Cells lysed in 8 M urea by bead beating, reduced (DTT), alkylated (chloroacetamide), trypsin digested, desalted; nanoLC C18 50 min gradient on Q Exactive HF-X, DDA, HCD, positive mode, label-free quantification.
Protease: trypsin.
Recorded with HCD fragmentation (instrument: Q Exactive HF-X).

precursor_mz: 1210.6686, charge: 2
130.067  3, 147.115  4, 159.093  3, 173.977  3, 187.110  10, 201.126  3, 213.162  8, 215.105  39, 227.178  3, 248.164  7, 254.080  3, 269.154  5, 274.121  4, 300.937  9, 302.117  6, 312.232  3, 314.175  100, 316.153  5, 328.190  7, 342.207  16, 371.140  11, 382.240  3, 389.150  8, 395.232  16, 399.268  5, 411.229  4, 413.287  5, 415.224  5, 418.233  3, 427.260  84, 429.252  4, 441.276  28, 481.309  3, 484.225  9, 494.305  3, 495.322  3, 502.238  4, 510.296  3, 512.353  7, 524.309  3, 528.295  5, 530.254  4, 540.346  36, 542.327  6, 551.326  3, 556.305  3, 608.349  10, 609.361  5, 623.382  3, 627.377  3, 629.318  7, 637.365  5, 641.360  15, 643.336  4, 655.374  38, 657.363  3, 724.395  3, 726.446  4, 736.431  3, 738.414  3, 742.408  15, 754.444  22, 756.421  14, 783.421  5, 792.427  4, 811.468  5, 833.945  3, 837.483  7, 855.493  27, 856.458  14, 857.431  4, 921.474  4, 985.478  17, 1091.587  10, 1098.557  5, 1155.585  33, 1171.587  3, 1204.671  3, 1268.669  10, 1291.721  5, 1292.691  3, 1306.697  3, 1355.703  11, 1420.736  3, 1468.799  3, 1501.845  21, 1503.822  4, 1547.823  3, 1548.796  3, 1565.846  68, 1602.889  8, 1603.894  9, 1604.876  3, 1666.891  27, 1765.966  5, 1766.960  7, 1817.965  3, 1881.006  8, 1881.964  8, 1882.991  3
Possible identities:
1. DVVLLDVTPLSLGIETM(ox)GGVFTK (0.99)
Mods: oxidation on M17; Elemental formula: C109H182N24O35S; Calculated mass: 2419.2920 Da; Observed mass: 2419.323 Da
Fragment matches: {"147.115": "y1+", "248.164": "y2+", "395.232": "y3+", "494.305": "y4+", "551.326": "y5+", "608.349": "y6+", "985.478": "y9+", "1098.557": "y10+", "1155.585": "y11+", "1268.669": "y12+", "1355.703": "y13+", "1468.799": "y14+", "1565.846": "y15+", "783.421": "y15++", "1666.891": "y16+", "833.945": "y16++", "1765.966": "y17+", "1881.006": "y18+", "215.105": "b2+", "314.175": "b3+", "427.260": "b4+", "540.346": "b5+", "655.374": "b6+", "754.444": "b7+", "855.493": "b8+", "921.474": "y9-CH4SO+", "1091.587": "y11-CH4SO+", "1204.671": "y12-CH4SO+", "1501.845": "y15-CH4SO+", "1547.823": "y15-H2O+", "1602.889": "y16-CH4SO+", "637.365": "b6-H2O+", "736.431": "b7-H2O+", "837.483": "b8-H2O+", "187.110": "a2+", "399.268": "a4+", "512.353": "a5+", "627.377": "a6+", "726.446": "a7+", "201.126": "int. VT", "213.162": "int. VL", "227.178": "int. LL", "312.232": "int. VVL", "316.153": "int. DVT", "328.190": "int. LDV", "342.207": "int. LLD", "441.276": "int. VLLD", "1603.894": "y16-CH4SO+ iso1", "1766.960": "y17+ iso1"}